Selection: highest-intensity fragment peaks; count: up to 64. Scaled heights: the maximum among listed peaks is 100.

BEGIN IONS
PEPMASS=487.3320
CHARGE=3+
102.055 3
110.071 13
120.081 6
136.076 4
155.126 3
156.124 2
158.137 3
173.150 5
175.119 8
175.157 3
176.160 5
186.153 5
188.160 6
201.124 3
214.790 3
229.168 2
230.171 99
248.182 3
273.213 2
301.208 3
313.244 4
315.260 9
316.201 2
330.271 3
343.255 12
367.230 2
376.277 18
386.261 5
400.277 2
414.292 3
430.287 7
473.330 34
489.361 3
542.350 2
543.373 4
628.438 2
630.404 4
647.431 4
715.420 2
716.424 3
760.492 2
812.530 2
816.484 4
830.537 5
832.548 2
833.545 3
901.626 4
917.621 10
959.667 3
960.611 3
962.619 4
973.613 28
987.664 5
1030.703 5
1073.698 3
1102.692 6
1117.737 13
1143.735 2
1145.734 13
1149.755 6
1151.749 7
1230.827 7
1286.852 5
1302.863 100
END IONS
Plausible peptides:
#1 (+229.16)-LSLSK(+229.16)PK(+229.16) - 99%
Formula: C59[13C]12H125N12[15N]3O16; Calculated mass: 1458.9742 Da; Bonds covered: 6 of 6; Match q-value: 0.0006; Order not fixed by the main ion series: none
Fragment matches: 230.171 -> whole tag, 315.260 -> a1+, 343.255 -> b1+, 376.277 -> y1+, 430.287 -> b2+, 473.330 -> y2+, 542.350 -> int SK(+229.16)P, 543.373 -> b3+, 630.404 -> b4+, 917.621 -> y4+, 959.667 -> a5+, 987.664 -> b5+, 1030.703 -> y5+, 1117.737 -> y6+

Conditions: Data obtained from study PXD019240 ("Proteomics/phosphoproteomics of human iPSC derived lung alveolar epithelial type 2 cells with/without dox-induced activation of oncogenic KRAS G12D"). Species of origin: Homo sapiens. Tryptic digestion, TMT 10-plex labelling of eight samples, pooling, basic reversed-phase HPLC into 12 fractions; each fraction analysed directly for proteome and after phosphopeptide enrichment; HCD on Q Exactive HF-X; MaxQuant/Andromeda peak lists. The protein sample was treated with trypsin for digestion. The mass spectrometer used for acquisition was Q Exactive HF-X. Charge deconvolution was applied to those fragments whose charge was readable.